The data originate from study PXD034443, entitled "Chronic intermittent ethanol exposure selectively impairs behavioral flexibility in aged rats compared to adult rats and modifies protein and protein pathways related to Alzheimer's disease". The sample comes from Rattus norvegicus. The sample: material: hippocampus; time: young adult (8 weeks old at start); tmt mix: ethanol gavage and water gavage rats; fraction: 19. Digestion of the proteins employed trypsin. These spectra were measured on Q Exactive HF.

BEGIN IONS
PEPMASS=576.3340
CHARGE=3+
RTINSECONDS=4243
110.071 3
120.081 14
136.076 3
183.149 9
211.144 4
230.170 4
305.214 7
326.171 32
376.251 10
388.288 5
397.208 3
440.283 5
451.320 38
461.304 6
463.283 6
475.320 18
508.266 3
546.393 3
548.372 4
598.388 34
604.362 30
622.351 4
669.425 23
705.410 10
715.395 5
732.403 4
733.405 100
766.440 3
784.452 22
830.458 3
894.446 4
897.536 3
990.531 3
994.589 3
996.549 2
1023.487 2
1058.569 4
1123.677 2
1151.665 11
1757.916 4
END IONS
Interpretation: [TMTpro]-AVEEPLN[Deamidated]AFK[TMTpro] (prob. 0.99)
Mods: a TMTpro tag on the N-terminus, deamidation on N7 and a TMTpro tag on K10
Elemental formula: C67[13C]14H129N13[15N]4O23
Share of listed intensity explained: 83%
Backbone bonds with an ion: 9 of 9
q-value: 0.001
Peak annotations: {"y1": 451.320, "y2": 598.388, "y3": 669.425, "y4": 784.452, "y5": 897.536, "y6": 994.589, "b1": 376.251, "b2": 475.320, "b3": 604.362, "b4": 733.405, "b5": 830.458, "b7": 1058.569, "y4-H2O": 766.440, "b4-H2O": 715.395, "a4": 705.410, "int. PL-CO": 183.149, "int. PL": 211.144, "int. PLN[Deamidated]": 326.171, "int. PLN[Deamidated]A": 397.208, "imm F": 120.081, "whole tag": 305.214}